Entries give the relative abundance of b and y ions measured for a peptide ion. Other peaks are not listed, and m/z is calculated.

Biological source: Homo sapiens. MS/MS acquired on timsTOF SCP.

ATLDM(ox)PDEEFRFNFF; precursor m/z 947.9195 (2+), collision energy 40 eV
313.155 100 <y2>
401.203 66 <b4>
427.198 69 <y3>
548.238 93 <b5>
574.266 99 <y4>
730.367 91 <y5>
760.318 87 <b7>
877.436 43 <y6>
1006.478 41 <y7>
1347.600 22 <y10>

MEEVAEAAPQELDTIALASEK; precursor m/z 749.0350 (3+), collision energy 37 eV
363.187 85 <y3>
390.133 53 <b3>
434.225 72 <y4>
547.309 39 <y5>
731.430 15 <y7>
760.318 55 <b7>
831.355 14 <b8>
832.477 100 <y8>
947.504 8 <y9>

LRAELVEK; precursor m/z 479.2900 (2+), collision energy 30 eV
276.155 70 <y2>
341.230 51 <b3>
375.224 34 <y3>
470.272 52 <b4>
488.308 46 <y4>
583.356 51 <b5>
682.425 100 <b6>
688.388 38 <y6>
811.467 60 <b7>
844.489 12 <y7>

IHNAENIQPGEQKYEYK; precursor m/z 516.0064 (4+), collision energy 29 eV
251.150 33 <b2>
310.176 22 <y2>
340.162 31 <b6^2>
365.193 55 <b3>
365.692 19 <y5^2>
396.704 15 <b7^2>
436.230 40 <b4>
439.219 12 <y3>
494.243 19 <y7^2>
522.753 37 <y8^2>
565.273 32 <b5>
571.280 60 <y9^2>
602.282 41 <y4>
602.291 12 <b11^2>
635.309 26 <y10^2>
666.321 13 <b12^2>
679.316 100 <b6>
730.368 15 <b13^2>
730.377 10 <y5>
792.400 17 <b7>
813.394 14 <y13^2>
858.436 12 <y6>
920.458 14 <b8>
987.478 7 <y7>
1044.500 21 <y8>
1141.552 12 <y9>

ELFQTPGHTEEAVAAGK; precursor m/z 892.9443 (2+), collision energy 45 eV
275.171 93 <y3>
346.208 100 <y4>
390.202 68 <b3>
445.277 38 <y5>
516.314 59 <y6>
518.261 73 <b4>
619.309 52 <b5>
645.357 52 <y7>
875.447 34 <y9>
910.442 14 <b8>
1166.580 44 <y12>
1267.628 42 <y13>